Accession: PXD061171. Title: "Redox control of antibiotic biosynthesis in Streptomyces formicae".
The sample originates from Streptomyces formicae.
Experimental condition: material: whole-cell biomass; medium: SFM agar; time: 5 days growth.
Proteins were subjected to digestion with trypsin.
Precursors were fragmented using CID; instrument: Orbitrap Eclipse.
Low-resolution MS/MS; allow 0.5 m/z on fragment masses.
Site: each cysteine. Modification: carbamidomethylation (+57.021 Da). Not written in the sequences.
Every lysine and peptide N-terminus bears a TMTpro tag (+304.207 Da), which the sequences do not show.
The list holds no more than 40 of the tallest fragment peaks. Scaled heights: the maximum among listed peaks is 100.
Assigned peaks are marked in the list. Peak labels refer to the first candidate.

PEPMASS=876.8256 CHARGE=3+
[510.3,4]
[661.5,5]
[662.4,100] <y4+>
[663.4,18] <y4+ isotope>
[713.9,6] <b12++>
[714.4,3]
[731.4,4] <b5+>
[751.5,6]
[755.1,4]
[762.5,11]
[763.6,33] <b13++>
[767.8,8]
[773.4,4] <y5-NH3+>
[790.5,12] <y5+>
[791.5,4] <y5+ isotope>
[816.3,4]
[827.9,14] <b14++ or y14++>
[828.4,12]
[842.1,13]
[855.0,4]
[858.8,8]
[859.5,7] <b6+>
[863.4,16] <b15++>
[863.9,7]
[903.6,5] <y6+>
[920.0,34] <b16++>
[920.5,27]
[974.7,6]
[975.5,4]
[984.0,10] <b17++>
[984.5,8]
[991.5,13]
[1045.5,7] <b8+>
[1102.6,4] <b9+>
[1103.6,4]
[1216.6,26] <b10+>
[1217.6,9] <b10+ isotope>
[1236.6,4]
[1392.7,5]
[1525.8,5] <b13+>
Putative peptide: GANALQDAGNPLVEALQPGGK
Probability: 99%
Mods: only the fixed ones; Molecular formula: C102[13C]14H192N28[15N]4O36; Mass error: +0.8 ppm; Matched intensity: 66%; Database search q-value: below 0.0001; Protein's organism: Streptomyces formicae; Neutral mass: 2627.455 Da; Stretches of unproven order: G1-L5, D7-A8, P11-L12, E14-A15, P18-K21